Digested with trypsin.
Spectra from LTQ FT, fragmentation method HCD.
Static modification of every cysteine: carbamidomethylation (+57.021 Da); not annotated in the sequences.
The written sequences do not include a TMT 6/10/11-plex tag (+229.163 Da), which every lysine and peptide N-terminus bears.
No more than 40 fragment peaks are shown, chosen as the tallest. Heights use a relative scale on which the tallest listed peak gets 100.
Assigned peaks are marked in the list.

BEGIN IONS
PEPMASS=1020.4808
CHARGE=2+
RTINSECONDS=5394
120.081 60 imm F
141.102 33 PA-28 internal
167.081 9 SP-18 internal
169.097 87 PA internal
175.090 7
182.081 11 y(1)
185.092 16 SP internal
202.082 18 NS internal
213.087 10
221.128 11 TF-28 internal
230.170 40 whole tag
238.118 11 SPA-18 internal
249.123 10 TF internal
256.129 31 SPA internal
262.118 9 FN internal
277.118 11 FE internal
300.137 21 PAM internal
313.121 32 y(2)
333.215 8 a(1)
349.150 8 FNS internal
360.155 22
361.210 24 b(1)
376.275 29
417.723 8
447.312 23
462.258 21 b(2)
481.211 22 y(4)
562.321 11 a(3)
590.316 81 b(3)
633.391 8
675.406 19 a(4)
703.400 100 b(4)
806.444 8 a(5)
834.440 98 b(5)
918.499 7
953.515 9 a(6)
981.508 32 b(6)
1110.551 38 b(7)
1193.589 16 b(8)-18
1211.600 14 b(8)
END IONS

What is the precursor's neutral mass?
2038.947 Da [(m/z − 1.00728) × 2].

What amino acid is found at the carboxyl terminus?
Tyrosine, Y.

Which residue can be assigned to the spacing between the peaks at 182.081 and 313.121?
The step is 131.040; methionine (M) has residue mass 131.040 and matches it.

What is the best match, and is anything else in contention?
MTQIMFETFNSPAMY, probability 0.99

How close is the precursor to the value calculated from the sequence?
m/z (calc) = 1020.4775; error = +3.2 ppm.

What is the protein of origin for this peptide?
Actin (Q6U1K1), residues 120 to 134.

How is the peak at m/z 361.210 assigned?
It is b(1) at m/z 361.210: the first residue (M), charge 1+.

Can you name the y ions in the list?
y1, y2 and y4.